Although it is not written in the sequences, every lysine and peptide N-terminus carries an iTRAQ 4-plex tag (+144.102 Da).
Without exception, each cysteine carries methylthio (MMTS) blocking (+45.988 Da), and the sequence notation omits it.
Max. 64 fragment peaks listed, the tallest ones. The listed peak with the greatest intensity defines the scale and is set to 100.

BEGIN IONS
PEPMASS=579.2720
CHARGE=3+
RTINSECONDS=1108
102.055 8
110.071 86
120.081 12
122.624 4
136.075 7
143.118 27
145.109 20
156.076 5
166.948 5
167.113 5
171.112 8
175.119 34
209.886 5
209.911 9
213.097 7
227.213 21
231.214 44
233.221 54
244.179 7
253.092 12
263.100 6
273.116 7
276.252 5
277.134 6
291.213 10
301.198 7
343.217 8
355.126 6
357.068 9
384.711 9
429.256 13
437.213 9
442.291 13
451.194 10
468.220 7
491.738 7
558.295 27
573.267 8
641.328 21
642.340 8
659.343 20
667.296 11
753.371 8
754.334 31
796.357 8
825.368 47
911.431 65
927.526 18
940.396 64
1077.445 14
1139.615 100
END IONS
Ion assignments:
m/z 102.055: immonium E
m/z 110.071: immonium H
m/z 120.081: immonium F
m/z 145.109: cleaved tag
m/z 175.119: y1
m/z 244.179: b1
m/z 253.092: internal-HD
m/z 263.100: internal-FD
m/z 273.116: y2-NH3
m/z 301.198: b2
m/z 429.256: b3
m/z 437.213: y3
m/z 491.738: b8^2+
m/z 558.295: b4
m/z 573.267: p-H2O^3+
m/z 641.328: b5-H2O
m/z 659.343: b5
m/z 667.296: y5
m/z 754.334: y6
m/z 825.368: y7
m/z 911.431: b7
m/z 940.396: y8
m/z 1077.445: y9
Assignment: VGQETHDASTEFDR
Reliability: very high, 99%
Competing matches: n/a
Bond coverage: 11 of 13
Precursor neutral mass: 1734.794 Da

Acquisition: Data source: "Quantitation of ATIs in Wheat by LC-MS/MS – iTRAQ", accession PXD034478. Species listed for the study: Triticum aestivum and Triticum turgidum subsp. durum. For digestion, trypsin was used. What were the spectra measured on? Q Exactive HF.